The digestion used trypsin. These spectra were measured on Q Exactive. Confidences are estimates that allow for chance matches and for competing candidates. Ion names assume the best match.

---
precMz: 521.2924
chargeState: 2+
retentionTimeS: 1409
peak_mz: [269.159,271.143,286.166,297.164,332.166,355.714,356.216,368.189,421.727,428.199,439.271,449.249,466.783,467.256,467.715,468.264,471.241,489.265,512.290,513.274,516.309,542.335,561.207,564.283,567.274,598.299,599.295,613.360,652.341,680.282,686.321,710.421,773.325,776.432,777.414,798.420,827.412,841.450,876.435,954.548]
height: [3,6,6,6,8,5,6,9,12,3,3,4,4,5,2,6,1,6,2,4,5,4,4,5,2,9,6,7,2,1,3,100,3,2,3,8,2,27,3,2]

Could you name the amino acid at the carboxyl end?
K = lysine.

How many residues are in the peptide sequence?
Residue count: 10.

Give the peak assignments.
y5 (542.34), y6 +A (613.36), y7 +P (710.42), y7++ (355.71), y8 +M (841.45), y9 +I (954.55), b3 +SIM (332.17), b8 (798.42), prec-H2O++ (512.29), internal-AQA (271.14), internal-MPAQ (428.20)

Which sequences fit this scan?
SIMPAQAVPK [99%]